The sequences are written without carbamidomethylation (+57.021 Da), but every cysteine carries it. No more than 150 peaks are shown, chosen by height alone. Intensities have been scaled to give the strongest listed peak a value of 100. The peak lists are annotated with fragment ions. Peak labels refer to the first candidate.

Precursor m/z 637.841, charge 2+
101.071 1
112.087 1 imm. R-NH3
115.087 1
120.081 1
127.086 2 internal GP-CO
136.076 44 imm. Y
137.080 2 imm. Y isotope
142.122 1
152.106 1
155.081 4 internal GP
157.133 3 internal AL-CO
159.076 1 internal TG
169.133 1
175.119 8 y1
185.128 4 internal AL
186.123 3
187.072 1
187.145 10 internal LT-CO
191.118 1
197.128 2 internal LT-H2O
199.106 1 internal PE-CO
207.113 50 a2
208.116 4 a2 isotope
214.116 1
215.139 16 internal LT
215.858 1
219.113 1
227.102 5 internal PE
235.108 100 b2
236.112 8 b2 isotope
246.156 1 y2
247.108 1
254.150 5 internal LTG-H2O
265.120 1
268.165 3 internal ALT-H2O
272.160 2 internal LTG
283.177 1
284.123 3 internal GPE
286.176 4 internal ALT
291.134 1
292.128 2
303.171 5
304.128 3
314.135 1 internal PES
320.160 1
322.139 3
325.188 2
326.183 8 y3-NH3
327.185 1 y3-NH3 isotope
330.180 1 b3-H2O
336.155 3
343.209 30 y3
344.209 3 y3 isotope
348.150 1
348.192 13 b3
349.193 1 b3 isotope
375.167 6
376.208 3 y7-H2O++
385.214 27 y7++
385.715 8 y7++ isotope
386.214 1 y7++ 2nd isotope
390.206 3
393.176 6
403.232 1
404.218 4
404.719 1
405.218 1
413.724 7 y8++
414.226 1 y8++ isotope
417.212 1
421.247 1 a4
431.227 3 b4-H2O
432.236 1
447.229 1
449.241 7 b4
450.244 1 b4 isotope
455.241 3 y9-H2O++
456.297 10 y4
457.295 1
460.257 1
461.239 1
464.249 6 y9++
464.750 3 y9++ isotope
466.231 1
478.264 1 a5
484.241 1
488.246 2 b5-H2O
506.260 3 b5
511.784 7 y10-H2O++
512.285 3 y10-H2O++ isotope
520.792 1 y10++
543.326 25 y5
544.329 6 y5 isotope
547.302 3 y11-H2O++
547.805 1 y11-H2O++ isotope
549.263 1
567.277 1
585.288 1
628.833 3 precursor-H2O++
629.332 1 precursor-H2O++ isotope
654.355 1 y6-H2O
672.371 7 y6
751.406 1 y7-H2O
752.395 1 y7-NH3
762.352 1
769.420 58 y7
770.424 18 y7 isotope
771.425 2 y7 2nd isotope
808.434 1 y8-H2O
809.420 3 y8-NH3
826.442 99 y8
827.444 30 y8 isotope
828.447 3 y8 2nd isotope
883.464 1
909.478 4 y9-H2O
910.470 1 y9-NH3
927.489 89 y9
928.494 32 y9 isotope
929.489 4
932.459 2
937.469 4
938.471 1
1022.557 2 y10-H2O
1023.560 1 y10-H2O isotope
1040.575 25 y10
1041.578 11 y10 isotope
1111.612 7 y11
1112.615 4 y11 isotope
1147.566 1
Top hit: YALTGPESLPAR
Probability: 0.99
Backbone bonds with an ion: 11 of 11
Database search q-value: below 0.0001
From protein: Hydroxylase (FRAAL4824, Q0RGC3)
Residues: 181-192
Observed mass: 1273.667 Da

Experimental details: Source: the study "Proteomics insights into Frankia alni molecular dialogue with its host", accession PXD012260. The sample analysed here came from Frankia alni ACN14a. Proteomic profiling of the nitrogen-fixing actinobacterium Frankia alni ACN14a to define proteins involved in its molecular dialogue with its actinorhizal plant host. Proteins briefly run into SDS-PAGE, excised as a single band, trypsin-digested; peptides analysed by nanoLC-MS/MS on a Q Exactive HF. Sample conditions: strain: ACN14a. Digestion of the proteins employed trypsin.